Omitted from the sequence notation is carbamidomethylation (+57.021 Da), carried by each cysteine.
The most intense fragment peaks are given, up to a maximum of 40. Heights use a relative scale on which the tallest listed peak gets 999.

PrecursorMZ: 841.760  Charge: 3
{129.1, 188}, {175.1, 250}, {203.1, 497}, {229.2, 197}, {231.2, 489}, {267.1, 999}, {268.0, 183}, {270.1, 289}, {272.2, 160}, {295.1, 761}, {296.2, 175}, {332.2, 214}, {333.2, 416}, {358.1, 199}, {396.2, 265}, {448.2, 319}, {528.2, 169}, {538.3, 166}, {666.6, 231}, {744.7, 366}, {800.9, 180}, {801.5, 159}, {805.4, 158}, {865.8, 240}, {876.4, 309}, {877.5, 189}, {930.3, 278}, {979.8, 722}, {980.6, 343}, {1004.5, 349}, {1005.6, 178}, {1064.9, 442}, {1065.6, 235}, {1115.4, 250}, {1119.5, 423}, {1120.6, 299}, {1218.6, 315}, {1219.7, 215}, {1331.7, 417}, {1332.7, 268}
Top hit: M(+15.99)FTGIVEELGVLVDKAELDDSAR (prob. 99%)
Modifications: oxidation on M1
Calculated monoisotopic mass: 2522.2574 Da
Bonds covered: 16 of 22
Protein: Riboflavin synthase (ribE, A0QWU9)
Location: 1-23
Species: Mycolicibacterium smegmatis
Observed mass: 2522.258 Da
Residues the ladder does not order: M1-F2, G4-I5, G10-V11, E17-D19, S21-A22
Peak labels:
ion	m/z
a2	267.1
b2	295.1
y18++	979.8
y20++	1064.9
y10	1119.5
y12	1331.7
y3	333.2
y14++	744.7
y9	1004.5
y4	448.2
y11	1218.6
y8	876.4
y10 isotope	1120.6
y17++	930.3
y12 isotope	1332.7
b3	396.2
y1	175.1
y21++	1115.4
y16++	865.8
y12++	666.6
y11 isotope	1219.7
y2-NH3	229.2
y8 isotope	877.5
y15++	800.9
y9 isotope	1005.6
a5	538.3
y7	805.4

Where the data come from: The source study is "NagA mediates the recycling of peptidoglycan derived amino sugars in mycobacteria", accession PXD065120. Source species: Mycolicibacterium smegmatis. Sample conditions: material: whole cells; medium: Middlebrook 7H9; time: mid-exponential phase (OD600 0.8); genotype: nagA deletion mutant. Cleaved with trypsin. Spectra from Orbitrap Fusion. Fragment m/z values are accurate only to about 0.5.